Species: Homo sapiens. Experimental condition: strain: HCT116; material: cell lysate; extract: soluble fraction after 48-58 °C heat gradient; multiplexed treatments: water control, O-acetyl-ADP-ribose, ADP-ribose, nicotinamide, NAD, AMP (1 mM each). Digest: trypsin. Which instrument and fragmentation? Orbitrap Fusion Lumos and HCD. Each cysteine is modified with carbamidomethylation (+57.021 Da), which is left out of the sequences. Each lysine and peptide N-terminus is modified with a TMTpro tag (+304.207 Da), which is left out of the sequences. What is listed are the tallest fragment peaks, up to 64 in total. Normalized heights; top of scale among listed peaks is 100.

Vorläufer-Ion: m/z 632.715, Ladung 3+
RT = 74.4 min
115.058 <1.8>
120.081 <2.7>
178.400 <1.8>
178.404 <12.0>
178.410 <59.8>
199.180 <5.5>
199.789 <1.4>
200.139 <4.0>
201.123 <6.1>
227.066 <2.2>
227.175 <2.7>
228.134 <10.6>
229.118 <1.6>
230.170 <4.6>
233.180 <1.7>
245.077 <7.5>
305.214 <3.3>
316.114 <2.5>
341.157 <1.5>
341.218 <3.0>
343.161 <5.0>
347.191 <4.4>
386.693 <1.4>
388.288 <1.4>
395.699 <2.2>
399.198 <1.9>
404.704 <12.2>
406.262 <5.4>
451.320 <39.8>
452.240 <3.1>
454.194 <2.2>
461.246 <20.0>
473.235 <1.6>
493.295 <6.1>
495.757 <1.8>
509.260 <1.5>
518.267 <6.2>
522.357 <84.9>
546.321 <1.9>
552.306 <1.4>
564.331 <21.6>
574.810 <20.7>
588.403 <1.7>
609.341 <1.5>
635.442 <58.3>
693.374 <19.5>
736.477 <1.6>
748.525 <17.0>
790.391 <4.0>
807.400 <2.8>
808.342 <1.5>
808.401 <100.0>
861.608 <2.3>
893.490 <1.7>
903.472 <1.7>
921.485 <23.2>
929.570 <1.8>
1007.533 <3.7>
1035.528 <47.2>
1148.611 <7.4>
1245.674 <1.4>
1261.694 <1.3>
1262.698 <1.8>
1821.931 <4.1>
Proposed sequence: TSAEDLNLLIAK, probability 99%
Calculated mass: 1895.1225 Da
Matched intensity: 73%
Bonds covered: 11 of 11
From protein: DNA damage-binding protein 1 (DDB1, Q16531)
Taxon: Homo sapiens
Order taken from the database: none
Interpreted peaks:
451.320	y1
522.357	y2
635.442	y3
748.525	y4
861.608	y5
406.262	b1
493.295	b2
564.331	b3
693.374	b4
808.401	b5
921.485	b6
1035.528	b7
1148.611	b8
1261.694	b9
546.321	b3-18
790.391	b5-18
903.472	b6-18
893.490	a6
1007.533	a7
199.180	int LL-28
200.139	int LN-28
201.123	int DL-28
227.066	int ED-18
227.175	int LL
228.134	int LN
229.118	int DL
245.077	int ED
316.114	int AED
341.218	int LNL
343.161	int DLN
305.214	whole tag
1262.698	b9+i